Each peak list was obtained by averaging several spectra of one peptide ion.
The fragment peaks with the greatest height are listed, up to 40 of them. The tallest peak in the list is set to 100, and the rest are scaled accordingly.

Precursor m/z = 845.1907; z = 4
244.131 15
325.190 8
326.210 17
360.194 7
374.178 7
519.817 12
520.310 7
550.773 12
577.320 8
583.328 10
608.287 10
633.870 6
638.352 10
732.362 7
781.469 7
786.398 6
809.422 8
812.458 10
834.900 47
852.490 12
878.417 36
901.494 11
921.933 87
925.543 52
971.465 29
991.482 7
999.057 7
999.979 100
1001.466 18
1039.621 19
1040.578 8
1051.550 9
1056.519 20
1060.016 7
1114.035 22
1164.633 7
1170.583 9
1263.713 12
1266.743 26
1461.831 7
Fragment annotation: 550.773 (y9 2+), 608.287 (y10 2+ +D), 834.900 (y14 2+), 878.417 (y15 2+ +S), 921.933 (y16 2+ +S), 971.465 (y17 2+ +V), 999.979 (y18 2+ +G), 1056.519 (y19 2+ +L), 1114.035 (y20 2+ +D), 1170.583 (y21 2+ +L), 812.458 (b8), 925.543 (b9 +I), 519.817 (b10 2+ +L), 1266.743 (b12 +LD), 633.870 (b12 2+), 244.131 (internal-GVS), 520.310 (b10 2+ 13C)
Likeliest peptide: DLIGKIDGILLDLGVSSPQLDDAERGFSFMR, probability 90%
PTMs: none
Elemental formula: C149H241N39O48S
Protein match: Ribosomal RNA small subunit methyltransferase H (rsmH, P60390)
Location: 90-120
Taxon: Escherichia coli
Order not shown by the fragments: D1-G8, P18-D21, A23-R31

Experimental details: organism=Escherichia coli. The fragmentation method was HCD.